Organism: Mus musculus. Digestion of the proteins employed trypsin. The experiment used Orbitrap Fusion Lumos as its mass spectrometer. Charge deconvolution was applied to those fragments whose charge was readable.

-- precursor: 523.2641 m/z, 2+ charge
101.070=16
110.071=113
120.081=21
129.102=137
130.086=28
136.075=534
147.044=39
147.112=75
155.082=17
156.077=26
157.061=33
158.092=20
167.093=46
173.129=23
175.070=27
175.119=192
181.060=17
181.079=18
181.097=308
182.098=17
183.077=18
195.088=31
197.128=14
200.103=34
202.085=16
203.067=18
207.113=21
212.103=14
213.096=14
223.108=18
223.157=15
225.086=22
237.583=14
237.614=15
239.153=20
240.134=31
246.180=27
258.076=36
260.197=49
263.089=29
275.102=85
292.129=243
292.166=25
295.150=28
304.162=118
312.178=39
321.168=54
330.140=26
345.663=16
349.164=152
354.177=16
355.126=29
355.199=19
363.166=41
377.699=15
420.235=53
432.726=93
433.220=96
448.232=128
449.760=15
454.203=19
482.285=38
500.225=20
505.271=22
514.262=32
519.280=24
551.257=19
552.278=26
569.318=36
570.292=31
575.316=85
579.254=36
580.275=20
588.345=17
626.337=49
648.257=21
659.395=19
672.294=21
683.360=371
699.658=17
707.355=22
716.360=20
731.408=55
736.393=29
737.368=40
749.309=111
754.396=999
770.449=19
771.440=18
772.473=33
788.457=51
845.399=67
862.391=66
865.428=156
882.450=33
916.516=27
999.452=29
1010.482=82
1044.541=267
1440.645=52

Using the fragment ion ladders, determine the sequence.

From precursor m/z 523.2641 and charge 2+, the neutral mass comes to 1044.514 Da.

From a start of water plus a proton (19.018), the y ions read from the C-terminal end:
y1 175.119: +156.101 = R
y2 312.178: +137.059 = H
y4 482.285: +170.107 = a gap, perhaps A + V, or G + L/I
y5 569.318: +87.033 = S
y6 626.337: +57.019 = G
y7 683.360: +57.023 = G
y8 754.396: +71.036 = A
y9 882.450: +128.054 = Q
Difference between MH+ and the last y ion: 163.07 = Y

b ladder (N-terminus first), start = proton (1.007):
b2 292.129: +291.122 = a gap, perhaps Q + Y
b3 363.166: +71.037 = A

The steps fix YQAGGS(170.107 Da)HR, where a mass stands for residues that they leave open.

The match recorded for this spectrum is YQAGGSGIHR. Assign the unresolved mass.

170.107 Da is GI, whose residues add up to 170.106.
Whole peptide: calculated 1044.510 Da, measured 1044.514.

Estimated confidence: 99%
Peak assignments:
- Imm-Q, 101.07
- Imm-H, 110.07
- Imm-Y, 136.08
- y1-NH3, 158.09
- y1, 175.12
- internal QA, 200.10
- b2-NH3, 275.10
- b2, 292.13
- y2-NH3, 295.15
- y2, 312.18
- b3, 363.17
- y8^2+, 377.70
- y9-H2O^2+, 432.73
- y9-NH3^2+, 433.22
- y4, 482.29
- precursor-H2O^2+, 514.26
- y5, 569.32
- y6, 626.34
- y7, 683.36
- y8-H2O, 736.39
- y8-NH3, 737.37
- y8, 754.40
- y9-NH3, 865.43
- y9, 882.45